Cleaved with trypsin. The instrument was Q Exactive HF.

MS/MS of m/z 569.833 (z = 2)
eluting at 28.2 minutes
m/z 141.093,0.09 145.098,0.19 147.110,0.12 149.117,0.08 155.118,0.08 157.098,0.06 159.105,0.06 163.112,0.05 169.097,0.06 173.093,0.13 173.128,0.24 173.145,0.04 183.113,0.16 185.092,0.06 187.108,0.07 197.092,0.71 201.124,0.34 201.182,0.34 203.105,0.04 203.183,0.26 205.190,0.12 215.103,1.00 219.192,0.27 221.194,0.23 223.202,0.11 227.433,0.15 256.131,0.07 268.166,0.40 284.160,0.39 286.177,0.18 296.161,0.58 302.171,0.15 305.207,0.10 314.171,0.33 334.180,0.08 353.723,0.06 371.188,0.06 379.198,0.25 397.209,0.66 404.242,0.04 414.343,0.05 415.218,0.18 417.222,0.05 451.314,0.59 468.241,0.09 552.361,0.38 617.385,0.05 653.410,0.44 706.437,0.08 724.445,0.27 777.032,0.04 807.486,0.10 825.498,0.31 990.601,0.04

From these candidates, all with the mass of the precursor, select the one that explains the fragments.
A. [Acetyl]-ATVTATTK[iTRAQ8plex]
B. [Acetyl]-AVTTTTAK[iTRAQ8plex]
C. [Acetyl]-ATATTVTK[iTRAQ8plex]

Which one? A, [Acetyl]-ATVTATTK[iTRAQ8plex]. Tally of matched b and y ions: 8 for A, 5 for B and 3 for C.

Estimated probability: 99%
Annotation:
- y1, 451.314
- y2, 552.361
- y3, 653.410
- y4, 724.445
- y5, 825.498
- b2, 215.103
- b3, 314.171
- b4, 415.218
- y4-H2O, 706.437
- y4-H2O++, 353.723
- y5-H2O, 807.486
- y5-H2O++, 404.242
- b2-H2O, 197.092
- b3-H2O, 296.161
- b4-H2O, 397.209
- b5-H2O, 468.241
- a2, 187.108
- a3, 286.177
- internal-TA-CO, 145.098
- internal-TA, 173.093
- internal-TV-CO, 173.128
- internal-TV-H2O, 183.113
- internal-TV, 201.124
- internal-TVT-H2O, 284.160
- internal-TVT, 302.171